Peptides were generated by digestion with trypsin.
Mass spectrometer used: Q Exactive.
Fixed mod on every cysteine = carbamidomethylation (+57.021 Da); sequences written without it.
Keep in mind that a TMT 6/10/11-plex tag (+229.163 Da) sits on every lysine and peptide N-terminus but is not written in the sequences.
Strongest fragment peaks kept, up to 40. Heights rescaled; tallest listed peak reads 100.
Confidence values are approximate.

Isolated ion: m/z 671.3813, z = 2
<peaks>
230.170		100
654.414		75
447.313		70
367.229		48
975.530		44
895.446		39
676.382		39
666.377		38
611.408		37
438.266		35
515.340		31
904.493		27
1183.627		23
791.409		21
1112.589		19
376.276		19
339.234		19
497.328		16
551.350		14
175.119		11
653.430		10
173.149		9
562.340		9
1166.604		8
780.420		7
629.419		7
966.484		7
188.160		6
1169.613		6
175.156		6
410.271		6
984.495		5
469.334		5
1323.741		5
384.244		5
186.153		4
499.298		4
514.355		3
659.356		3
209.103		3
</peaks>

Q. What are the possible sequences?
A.
- HALDNDAK [near certain, 99%]

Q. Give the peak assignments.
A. 230.170 is whole tag, 339.234 is a1, 367.229 is b1, 376.276 is y1, 410.271 is a2, 438.266 is b2, 447.313 is y2, 551.350 is b3, 562.340 is y3, 659.356 is y4-NH3, 666.377 is b4, 676.382 is y4, 780.420 is b5, 791.409 is y5, 895.446 is b6, 904.493 is y6, 966.484 is b7, 975.530 is y7

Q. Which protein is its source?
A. Glycerate kinase (BN1321_170076, A0A0U1MHE2), residues 113 to 120 (not unique: other genes encoding it, 6).

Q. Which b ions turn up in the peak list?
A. b1, b2, b3, b4, b5, b6 and b7.